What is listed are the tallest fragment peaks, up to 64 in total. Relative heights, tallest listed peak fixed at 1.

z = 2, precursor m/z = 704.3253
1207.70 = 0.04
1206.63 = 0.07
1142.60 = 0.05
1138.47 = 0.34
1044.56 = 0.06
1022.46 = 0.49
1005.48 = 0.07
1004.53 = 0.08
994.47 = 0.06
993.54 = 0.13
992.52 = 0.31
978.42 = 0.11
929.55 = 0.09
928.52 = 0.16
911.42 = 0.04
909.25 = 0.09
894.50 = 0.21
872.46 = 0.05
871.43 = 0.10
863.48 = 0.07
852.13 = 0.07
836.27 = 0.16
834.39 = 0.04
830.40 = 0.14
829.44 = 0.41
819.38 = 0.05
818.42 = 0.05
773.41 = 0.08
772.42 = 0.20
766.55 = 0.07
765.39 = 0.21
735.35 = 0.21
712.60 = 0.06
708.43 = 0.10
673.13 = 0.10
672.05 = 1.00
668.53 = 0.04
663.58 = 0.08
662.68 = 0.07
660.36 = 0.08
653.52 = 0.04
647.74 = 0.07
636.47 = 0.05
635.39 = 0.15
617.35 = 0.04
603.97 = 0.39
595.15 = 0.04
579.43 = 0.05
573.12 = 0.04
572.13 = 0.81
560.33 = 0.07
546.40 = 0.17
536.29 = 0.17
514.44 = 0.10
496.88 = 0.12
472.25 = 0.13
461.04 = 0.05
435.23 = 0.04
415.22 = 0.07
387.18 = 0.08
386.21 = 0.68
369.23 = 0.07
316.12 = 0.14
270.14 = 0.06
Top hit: IK(+27.99)C(+57.02)DQYWPNR (75%); (+27.99)-IKC(+57.02)DQYWPNR (10%)
Source protein: Receptor-type tyrosine-protein phosphatase S (Ptprs, B0V2N1)
Interpreted peaks, assuming the first: 270.14 = b2; 369.23 = y3-NH3; 386.21 = y3; 387.18 = y3 isotope; 572.13 = y4; 573.12 = y4 isotope; 647.74 = y9 2+; 735.35 = y5; 818.42 = b6-H2O; 819.38 = b6-NH3; 836.27 = b6; 863.48 = y6; 978.42 = y7; 1022.46 = b7; 1138.47 = y8

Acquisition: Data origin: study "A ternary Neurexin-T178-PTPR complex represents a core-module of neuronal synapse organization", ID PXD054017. Species in the dataset: Mus musculus and Rattus norvegicus. Digestion protease: trypsin. The technique used to fragment the peptides was CID. Fragment masses are of low resolution, good to about 0.5 m/z.